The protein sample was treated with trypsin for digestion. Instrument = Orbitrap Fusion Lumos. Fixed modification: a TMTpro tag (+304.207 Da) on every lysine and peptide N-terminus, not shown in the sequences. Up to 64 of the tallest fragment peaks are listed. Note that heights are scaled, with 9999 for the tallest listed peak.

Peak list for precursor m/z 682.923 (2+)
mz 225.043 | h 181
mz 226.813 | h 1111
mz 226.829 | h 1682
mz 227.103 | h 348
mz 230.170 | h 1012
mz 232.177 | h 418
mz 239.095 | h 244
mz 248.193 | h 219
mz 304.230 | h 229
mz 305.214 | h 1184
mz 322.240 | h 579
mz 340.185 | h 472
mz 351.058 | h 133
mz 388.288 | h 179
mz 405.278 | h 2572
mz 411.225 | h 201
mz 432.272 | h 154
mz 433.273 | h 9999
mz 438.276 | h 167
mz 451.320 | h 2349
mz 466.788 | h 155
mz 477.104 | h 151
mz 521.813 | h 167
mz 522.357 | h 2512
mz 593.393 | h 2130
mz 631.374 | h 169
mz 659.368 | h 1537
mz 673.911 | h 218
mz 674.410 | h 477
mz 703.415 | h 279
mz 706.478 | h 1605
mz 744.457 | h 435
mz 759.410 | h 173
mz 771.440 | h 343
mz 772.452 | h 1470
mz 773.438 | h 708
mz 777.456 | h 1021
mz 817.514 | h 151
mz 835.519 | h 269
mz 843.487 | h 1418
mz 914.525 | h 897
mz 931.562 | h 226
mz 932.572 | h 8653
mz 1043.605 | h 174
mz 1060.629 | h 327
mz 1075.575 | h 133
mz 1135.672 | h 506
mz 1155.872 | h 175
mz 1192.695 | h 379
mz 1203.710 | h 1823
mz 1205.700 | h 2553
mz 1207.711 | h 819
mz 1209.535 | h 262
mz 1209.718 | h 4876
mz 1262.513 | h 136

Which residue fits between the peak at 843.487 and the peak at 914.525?
Delta = 71.038; match: alanine (A) (residue mass 71.037).

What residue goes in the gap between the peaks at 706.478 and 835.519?
With a residue mass of 129.043, glutamate (E) matches the gap of 129.041.

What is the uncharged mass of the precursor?
In daltons, 1363.831, from (m/z − 1.00728) × 2.

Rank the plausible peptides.
  QPELAAK, highly likely
  QPEIAAK, less likely
Leucine and isoleucine cannot be told apart here.

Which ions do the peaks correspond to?
227.103  int PE
305.214  intact tag
340.185  int PEL
405.278  a1
411.225  int PELA
433.273  b1
451.320  y1
466.788  y6++
522.357  y2
593.393  y3
631.374  a3
659.368  b3
673.911  p-H2O++
674.410  p-NH3++
706.478  y4
744.457  a4
772.452  b4
817.514  y5-H2O
835.519  y5
843.487  b5
914.525  b6
932.572  y6

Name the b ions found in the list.
b1, b3, b4, b5 and b6.

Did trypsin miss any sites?
No.